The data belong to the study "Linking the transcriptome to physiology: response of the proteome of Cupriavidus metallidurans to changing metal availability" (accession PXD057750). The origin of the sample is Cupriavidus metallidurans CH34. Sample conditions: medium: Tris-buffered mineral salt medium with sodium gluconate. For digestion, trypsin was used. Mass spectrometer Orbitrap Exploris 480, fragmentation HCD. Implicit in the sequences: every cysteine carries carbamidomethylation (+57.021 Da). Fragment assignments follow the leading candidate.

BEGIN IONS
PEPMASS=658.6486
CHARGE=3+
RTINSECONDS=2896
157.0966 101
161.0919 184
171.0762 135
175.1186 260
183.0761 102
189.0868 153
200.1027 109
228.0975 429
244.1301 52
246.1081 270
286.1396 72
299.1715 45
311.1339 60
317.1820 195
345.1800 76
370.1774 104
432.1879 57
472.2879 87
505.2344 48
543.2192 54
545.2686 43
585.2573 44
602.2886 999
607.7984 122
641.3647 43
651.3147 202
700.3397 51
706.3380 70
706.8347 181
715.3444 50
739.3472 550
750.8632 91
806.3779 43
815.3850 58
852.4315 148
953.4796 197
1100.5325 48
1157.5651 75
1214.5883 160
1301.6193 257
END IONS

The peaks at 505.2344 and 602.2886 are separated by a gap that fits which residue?
Spacing 97.0542 -> proline (P), residue mass 97.0528.

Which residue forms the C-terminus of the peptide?
R = arginine.

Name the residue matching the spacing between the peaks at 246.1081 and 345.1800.
The separation is 99.0719, consistent with valine (V) at residue mass 99.0684.

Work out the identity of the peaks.
int. GV = 157.0966, a2 = 161.0919, b2-H2O = 171.0762, y1 = 175.1186, b2 = 189.0868, int. AQ = 200.1027, b3-H2O = 228.0975, int. SGV = 244.1301, b3 = 246.1081, int. GVE = 286.1396, a4 = 317.1820, b4 = 345.1800, y6++ = 370.1774, y4 = 505.2344, y5-NH3 = 585.2573, y5 = 602.2886, y11++ = 607.7984, y12++ = 651.3147, y13-H2O++ = 706.3380, y13-NH3++ = 706.8347, y13++ = 715.3444, y6 = 739.3472, y14++ = 750.8632, y15-H2O++ = 806.3779, y15++ = 815.3850, y7 = 852.4315, y8 = 953.4796, y10 = 1157.5651, y11 = 1214.5883, y12 = 1301.6193

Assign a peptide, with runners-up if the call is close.
TSGVEAQSGGFTIHPNTDR
Probability correct: 0.99
Also possible: none found